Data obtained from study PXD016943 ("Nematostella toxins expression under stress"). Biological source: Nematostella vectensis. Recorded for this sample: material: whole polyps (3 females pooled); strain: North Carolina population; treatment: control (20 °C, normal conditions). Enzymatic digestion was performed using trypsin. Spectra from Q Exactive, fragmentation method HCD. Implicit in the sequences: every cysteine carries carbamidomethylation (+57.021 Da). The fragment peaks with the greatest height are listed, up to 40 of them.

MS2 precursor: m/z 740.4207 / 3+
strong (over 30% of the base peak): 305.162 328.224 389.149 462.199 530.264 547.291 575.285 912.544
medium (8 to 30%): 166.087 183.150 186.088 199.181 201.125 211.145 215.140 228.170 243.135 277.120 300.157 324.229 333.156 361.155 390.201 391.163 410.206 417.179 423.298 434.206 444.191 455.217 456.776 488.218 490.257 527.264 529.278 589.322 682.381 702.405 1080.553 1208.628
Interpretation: VKPELDPPFGQVPLLVIDDK
Confidence: 0.90
Elemental formula: C104H167N23O30; Theoretical neutral mass: 2218.2249 Da; Mass error: +6.9 ppm; Explained intensity: 35%; Cleavages seen: 7 of 19; From protein: Glutathione transferase (NEMVEDRAFT_v1g113255, A7SCI4); Organism: Nematostella vectensis
What each peak is: y4 490.257 | y5 589.322 | y6 702.405 | y8 912.544 | y8++ 456.776 | b2 228.170 | b6 682.381 | b11 1208.628 | b2-NH3 211.145 | internal PLL 324.229 | internal FGQ 333.156 | internal VPLL 423.298 | internal PELD 455.217 | internal PPFGQ 527.264 | internal PFGQV 529.278